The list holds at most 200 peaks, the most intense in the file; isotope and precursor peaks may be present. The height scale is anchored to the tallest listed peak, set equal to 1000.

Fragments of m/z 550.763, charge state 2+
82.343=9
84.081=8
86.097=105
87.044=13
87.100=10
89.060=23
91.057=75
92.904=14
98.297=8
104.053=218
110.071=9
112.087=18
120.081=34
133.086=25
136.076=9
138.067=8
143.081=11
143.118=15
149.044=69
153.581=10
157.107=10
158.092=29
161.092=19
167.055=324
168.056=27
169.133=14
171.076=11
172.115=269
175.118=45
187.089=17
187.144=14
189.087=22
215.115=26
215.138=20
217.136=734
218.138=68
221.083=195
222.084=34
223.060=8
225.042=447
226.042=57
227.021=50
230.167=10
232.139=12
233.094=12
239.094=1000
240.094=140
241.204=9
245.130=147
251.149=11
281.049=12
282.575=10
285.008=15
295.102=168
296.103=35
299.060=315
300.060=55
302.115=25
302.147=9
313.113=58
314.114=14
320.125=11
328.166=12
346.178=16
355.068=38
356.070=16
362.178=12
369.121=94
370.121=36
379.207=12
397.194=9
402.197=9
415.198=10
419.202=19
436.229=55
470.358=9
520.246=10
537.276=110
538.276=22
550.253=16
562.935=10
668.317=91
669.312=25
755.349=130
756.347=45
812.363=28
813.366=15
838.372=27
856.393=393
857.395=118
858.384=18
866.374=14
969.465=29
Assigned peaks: {"175.118": "y1", "232.139": "y2", "379.207": "y3", "436.229": "y4", "537.276": "y5", "668.317": "y6", "755.349": "y7", "856.393": "y8", "245.130": "b2", "346.178": "b3", "157.107": "y1-H2O", "158.092": "y1-NH3", "215.115": "y2-NH3", "362.178": "y3-NH3", "419.202": "y4-NH3", "520.246": "y5-NH3", "328.166": "b3-H2O", "415.198": "b4-H2O", "217.136": "a2", "302.115": "internal-TSM-H2O", "320.125": "internal-TSM", "86.097": "imm(L/I)", "104.053": "imm(M)", "112.087": "imm(R-NH3)", "120.081": "imm(F)", "87.100": "imm(L/I) isotope", "218.138": "a2 isotope", "538.276": "y5 isotope", "756.347": "y7 isotope", "857.395": "y8 isotope"}
First choice: MITSMTGFGR [99%]
PTMs: none | Intensity explained: 38% | Cleavages seen: 8 of 9 | From protein: Stress-induced protein (NITMOv2_2080, A0A0K2GD28) | Position in protein: 1-10 | Taxon: Nitrospira moscoviensis | Precursor neutral mass: 1099.511 Da

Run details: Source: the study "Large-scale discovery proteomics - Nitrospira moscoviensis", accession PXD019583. Organism of origin: Nitrospira moscoviensis. Sample conditions: run type: fraction series; strain: M-1; genome: NZ_CP011801.1; material: cells; medium: NOB mineral salts medium with nitrite; setting: membrane bioreactor, steady state; extract: soluble protein fraction, high pH reversed-phase fractionated; fraction: high pH fraction 7. Digestion enzyme: trypsin. Which instrument? Q Exactive.